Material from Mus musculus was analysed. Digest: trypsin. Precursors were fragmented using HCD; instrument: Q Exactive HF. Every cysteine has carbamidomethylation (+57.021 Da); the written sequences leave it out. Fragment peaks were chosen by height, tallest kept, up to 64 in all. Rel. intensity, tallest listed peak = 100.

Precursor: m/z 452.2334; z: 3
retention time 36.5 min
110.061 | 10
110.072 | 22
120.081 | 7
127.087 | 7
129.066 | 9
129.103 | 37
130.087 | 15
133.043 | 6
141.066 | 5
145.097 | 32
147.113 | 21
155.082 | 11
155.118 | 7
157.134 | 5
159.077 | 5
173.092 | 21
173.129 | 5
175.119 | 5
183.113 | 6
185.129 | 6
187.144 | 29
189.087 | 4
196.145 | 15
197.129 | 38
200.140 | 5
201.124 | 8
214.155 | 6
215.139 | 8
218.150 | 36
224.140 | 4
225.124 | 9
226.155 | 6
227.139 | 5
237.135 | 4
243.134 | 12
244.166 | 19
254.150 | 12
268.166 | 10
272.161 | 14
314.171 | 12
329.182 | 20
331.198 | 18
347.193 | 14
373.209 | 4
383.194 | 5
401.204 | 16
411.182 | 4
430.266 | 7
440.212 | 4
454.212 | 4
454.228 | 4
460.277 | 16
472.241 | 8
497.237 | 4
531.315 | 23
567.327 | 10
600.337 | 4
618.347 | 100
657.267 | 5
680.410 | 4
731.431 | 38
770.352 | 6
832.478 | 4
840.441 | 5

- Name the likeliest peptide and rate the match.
  QLGSECLHVSPK [99%]

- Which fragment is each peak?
  y1-H2O 129.103
imm H 110.072
y1 147.113
y2 244.166
y3 331.198
y1-NH3 130.087
y3-NH3 314.171
y5 567.327
b2-NH3 225.124
y4 430.266
a2 214.155
imm C(cam) 133.043
b7-H2O 770.352
y2-H2O 226.155
y2-NH3 227.139
b6-H2O 657.267
y7 840.441
y6 680.410
internal CLH 411.182
b8-H2O++ 454.212
b5-H2O 497.237
b2-H2O 224.140

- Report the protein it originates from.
  Acyl-coenzyme A thioesterase 1 (Acot1, O55137), residues 407 to 418.

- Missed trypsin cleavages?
  No.